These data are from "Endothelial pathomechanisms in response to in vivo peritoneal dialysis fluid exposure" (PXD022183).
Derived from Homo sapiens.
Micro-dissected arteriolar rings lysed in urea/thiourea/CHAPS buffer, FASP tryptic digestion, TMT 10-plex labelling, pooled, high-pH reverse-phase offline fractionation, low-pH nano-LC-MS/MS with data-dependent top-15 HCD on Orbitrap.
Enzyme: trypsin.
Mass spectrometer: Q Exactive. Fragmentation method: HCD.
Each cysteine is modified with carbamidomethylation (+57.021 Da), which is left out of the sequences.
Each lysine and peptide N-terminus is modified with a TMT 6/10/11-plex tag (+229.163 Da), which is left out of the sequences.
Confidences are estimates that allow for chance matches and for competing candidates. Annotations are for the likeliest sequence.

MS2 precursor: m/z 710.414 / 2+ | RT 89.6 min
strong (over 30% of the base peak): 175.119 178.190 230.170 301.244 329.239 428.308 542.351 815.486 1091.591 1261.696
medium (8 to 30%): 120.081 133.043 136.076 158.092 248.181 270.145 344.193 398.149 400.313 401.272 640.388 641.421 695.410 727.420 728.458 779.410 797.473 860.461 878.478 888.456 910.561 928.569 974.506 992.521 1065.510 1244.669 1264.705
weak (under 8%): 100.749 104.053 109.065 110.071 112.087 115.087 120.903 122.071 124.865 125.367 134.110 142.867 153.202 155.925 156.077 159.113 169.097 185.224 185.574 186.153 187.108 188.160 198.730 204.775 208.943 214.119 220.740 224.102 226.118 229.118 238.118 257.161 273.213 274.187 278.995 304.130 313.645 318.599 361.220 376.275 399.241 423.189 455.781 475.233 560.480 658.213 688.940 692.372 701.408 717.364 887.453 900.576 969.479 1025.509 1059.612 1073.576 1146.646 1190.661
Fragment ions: 175.119: y1 +R | 274.187: y2 +V | 361.220: y3 +S | 692.372: y6 +SIM | 779.410: y7 +S | 878.478: y8 +V | 992.521: y9 +N | 1091.591: y10 +V | 329.239: b1 +V | 428.308: b2 +V | 542.351: b3 +N | 641.421: b4 +V | 728.458: b5 +S | 815.486: b6 +S | 928.569: b7 +I | 1059.612: b8 +M | 1146.646: b9 +S | 158.092: y1-NH3 | 257.161: y2-NH3 | 344.193: y3-NH3 | 475.233: y4-NH3 | 860.461: y8-H2O | 974.506: y9-H2O | 1073.576: y10-H2O | 797.473: b6-H2O | 910.561: b7-H2O | 301.244: a1 | 400.313: a2 | 900.576: a7 | 701.408: p-H2O^2 | 159.113: int. VS-CO | 169.097: int. VS-H2O | 187.108: int. VS | 214.119: int. VN | 104.053: imm(M) | 112.087: imm(R-NH3) | 230.170: cleaved tag
Putative peptide: VVNVSSIMSVR (very high)
Chemical formula: C58[13C]4H111N16[15N]O18S | Monoisotopic mass: 1418.8118 Da | Bonds covered: 10 of 10 | Protein's organism: Homo sapiens | Precursor neutral mass: 1418.813 Da | Order not shown by the fragments: none